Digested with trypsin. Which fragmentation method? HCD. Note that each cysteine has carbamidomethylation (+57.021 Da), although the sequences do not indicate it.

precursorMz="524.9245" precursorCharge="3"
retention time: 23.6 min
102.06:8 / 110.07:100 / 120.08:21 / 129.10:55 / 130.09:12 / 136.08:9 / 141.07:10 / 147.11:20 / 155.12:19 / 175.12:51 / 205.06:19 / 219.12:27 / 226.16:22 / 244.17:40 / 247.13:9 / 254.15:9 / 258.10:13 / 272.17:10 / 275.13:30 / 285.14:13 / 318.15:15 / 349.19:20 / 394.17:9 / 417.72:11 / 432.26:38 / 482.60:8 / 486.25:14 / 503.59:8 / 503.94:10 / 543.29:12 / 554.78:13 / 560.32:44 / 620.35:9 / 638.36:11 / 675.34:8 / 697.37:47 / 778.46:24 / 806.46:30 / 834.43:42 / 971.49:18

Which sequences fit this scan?
M(ox)GLFHHHHQGLSR
Match confidence: high, 99%

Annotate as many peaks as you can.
{"y(1) +R": 175.12, "y(4) +GLS": 432.26, "y(5) +Q": 560.32, "y(6) +H": 697.37, "y(6)(2+)": 349.19, "y(7) +H": 834.43, "y(7)(2+)": 417.72, "y(8) +H": 971.49, "y(8)(2+)": 486.25, "y(9)(2+) +H": 554.78, "b(2) +M(ox)G": 205.06, "b(3) +L": 318.15, "y(5)-17": 543.29, "b(2)-64": 141.07, "b(3)-64": 254.15, "b(6)-64": 675.34, "precursor-64(3+)": 503.59, "internal HH-28": 247.13, "internal HH": 275.13, "internal FH": 285.14, "immonium H": 110.07, "immonium F": 120.08}

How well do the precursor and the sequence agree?
Theory gives m/z 524.9249; the error is then -0.7 ppm.

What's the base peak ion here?
The ion immonium H gives the peak at m/z 110.07; it corresponds to the immonium ion of histidine.

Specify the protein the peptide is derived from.
Rab11 family-interacting protein 5 (RAB11FIP5, Q9BXF6, Homo sapiens), residues 462 to 474.

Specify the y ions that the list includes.
y1, y4, y5, y6, y7, y8 and y9.